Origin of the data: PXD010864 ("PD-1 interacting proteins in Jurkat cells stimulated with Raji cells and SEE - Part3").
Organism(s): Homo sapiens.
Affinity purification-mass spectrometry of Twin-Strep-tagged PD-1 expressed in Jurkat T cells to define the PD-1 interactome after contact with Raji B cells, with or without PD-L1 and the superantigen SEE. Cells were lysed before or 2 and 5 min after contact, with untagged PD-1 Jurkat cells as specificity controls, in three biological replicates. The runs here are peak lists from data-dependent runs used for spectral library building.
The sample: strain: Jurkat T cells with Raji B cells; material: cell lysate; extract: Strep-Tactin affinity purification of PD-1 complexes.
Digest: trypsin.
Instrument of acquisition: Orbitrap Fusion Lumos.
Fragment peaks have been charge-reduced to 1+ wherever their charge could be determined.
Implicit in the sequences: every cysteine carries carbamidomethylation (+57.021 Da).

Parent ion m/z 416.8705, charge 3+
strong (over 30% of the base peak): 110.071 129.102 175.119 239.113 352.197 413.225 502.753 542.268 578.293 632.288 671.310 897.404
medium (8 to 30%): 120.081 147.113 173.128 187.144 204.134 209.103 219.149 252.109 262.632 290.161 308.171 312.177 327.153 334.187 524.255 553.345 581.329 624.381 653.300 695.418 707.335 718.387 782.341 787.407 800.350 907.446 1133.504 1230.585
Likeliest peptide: HTIPEEETHR [0.99]
Modified residues: none
Calculated mass: 1247.5895 Da
Precursor error: +0.2 ppm
Matched intensity: 58%
Organism: Homo sapiens
Peak annotations:
  110.071 imm. H
  175.119 y1
  239.113 b2
  262.632 y4-H2O++
  312.177 y2
  327.153 y5-H2O++
  334.187 b3-H2O
  352.197 b3
  413.225 y3
  524.255 y4-H2O
  542.268 y4
  578.293 b5
  653.300 y5-H2O
  671.310 y5
  707.335 b6
  782.341 y6-H2O
  800.350 y6
  897.404 y7